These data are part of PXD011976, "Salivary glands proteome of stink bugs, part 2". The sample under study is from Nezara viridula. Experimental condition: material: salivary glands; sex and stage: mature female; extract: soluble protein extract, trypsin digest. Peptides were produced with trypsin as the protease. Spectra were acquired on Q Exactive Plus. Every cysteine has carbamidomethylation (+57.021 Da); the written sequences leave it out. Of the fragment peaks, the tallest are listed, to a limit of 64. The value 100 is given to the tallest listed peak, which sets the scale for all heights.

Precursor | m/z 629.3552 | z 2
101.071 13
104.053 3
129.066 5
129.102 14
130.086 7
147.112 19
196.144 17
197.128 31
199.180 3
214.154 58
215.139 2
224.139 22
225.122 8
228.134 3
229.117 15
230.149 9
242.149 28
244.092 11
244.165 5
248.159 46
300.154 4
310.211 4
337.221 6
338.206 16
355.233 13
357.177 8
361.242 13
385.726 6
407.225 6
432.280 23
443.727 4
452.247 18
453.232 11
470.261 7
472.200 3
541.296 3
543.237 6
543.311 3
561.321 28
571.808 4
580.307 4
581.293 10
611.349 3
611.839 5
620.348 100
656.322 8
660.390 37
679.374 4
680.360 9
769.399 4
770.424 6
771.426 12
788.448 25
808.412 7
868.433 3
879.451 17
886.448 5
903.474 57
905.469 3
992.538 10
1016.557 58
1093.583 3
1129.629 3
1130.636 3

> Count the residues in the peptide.
11 residues in total.

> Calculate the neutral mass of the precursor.
Applying (m/z − 1.00728) × 2 yields 1256.696 Da.

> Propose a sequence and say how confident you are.
QLLDQVEAITK - 99%

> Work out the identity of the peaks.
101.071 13 a1+
104.053 3 unassigned
129.066 5 unassigned
129.102 14 y1-H2O+
130.086 7 y1-NH3+
147.112 19 y1+
196.144 17 unassigned
197.128 31 internal IT-H2O
199.180 3 unassigned
214.154 58 a2+
215.139 2 internal IT
224.139 22 b2-H2O+
225.122 8 b2-NH3+
228.134 3 internal QV
229.117 15 internal LD
230.149 9 y2-H2O+
242.149 28 b2+
244.092 11 internal DQ
244.165 5 unassigned
248.159 46 y2+
300.154 4 internal VEA
310.211 4 unassigned
337.221 6 b3-H2O+
338.206 16 b3-NH3+
355.233 13 b3+
357.177 8 internal LDQ
361.242 13 y3+
385.726 6 y7-H2O++
407.225 6 unassigned
432.280 23 y4+
443.727 4 y8-NH3++
452.247 18 unassigned
453.232 11 b4-NH3+
470.261 7 b4+
472.200 3 internal DQVE
541.296 3 unassigned
543.237 6 unassigned
543.311 3 y5-H2O+
561.321 28 y5+
571.808 4 unassigned
580.307 4 b5-H2O+
581.293 10 b5-NH3+
611.349 3 unassigned
611.839 5 unassigned
620.348 100 precursor-H2O++
656.322 8 unassigned
660.390 37 y6+
679.374 4 b6-H2O+
680.360 9 b6-NH3+
769.399 4 unassigned
770.424 6 unassigned
771.426 12 y7-NH3+
788.448 25 y7+
808.412 7 b7-H2O+
868.433 3 unassigned
879.451 17 b8-H2O+
886.448 5 y8-NH3+
903.474 57 y8+
905.469 3 unassigned
992.538 10 b9-H2O+
1016.557 58 y9+
1093.583 3 b10-H2O+
1129.629 3 unassigned
1130.636 3 unassigned